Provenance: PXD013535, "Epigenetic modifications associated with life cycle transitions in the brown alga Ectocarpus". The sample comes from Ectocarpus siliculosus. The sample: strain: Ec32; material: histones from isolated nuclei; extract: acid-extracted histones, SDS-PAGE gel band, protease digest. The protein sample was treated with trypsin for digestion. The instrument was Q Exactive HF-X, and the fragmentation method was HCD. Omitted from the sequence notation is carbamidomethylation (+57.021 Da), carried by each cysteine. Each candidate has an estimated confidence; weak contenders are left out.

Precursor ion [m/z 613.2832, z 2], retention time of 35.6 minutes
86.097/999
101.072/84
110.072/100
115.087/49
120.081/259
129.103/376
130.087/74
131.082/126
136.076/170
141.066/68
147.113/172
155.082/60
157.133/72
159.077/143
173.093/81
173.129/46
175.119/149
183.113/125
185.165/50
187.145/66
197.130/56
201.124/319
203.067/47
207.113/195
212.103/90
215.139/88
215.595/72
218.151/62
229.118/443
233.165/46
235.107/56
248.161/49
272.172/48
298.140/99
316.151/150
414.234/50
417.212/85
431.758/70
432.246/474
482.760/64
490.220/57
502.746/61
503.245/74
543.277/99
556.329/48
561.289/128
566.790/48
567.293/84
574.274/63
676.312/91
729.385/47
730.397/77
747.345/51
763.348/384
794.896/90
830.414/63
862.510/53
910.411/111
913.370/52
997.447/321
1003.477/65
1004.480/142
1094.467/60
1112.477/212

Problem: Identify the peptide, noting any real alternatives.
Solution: {"IDSFSDEPSTK": 0.99}

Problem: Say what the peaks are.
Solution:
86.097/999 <imm(L/I)>
101.072/84 <n/a>
110.072/100 <n/a>
115.087/49 <n/a>
120.081/259 <imm(F)>
129.103/376 <y1-H2O>
130.087/74 <y1-NH3>
131.082/126 <n/a>
136.076/170 <n/a>
141.066/68 <n/a>
147.113/172 <y1>
155.082/60 <n/a>
157.133/72 <n/a>
159.077/143 <n/a>
173.093/81 <n/a>
173.129/46 <n/a>
175.119/149 <n/a>
183.113/125 <n/a>
185.165/50 <n/a>
187.145/66 <n/a>
197.130/56 <n/a>
201.124/319 <a2>
203.067/47 <int DS>
207.113/195 <int SF-CO>
212.103/90 <n/a>
215.139/88 <n/a>
215.595/72 <n/a>
218.151/62 <n/a>
229.118/443 <b2>
233.165/46 <n/a>
235.107/56 <int SF>
248.161/49 <y2>
272.172/48 <n/a>
298.140/99 <b3-H2O>
316.151/150 <b3>
414.234/50 <y4-H2O>
417.212/85 <n/a>
431.758/70 <n/a>
432.246/474 <y4>
482.760/64 <n/a>
490.220/57 <y9-H2O 2+>
502.746/61 <n/a>
503.245/74 <n/a>
543.277/99 <y5-H2O>
556.329/48 <n/a>
561.289/128 <y5>
566.790/48 <n/a>
567.293/84 <n/a>
574.274/63 <n/a>
676.312/91 <y6>
729.385/47 <n/a>
730.397/77 <n/a>
747.345/51 <n/a>
763.348/384 <y7>
794.896/90 <n/a>
830.414/63 <n/a>
862.510/53 <n/a>
910.411/111 <y8>
913.370/52 <n/a>
997.447/321 <y9>
1003.477/65 <n/a>
1004.480/142 <n/a>
1094.467/60 <y10-H2O>
1112.477/212 <y10>

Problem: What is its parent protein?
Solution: Nucleolar protein 56 (Esi_0102_0080, D7FGY0), residues 385 to 395.

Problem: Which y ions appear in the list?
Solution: y1, y2, y4, y5, y6, y7, y8, y9 and y10.

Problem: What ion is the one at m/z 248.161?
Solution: Assignment for m/z 248.161: y2, i.e. the last 2 residues (TK), charge 1+.

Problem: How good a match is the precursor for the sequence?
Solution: The m/z calculates to 613.2828, so the error is +0.7 ppm.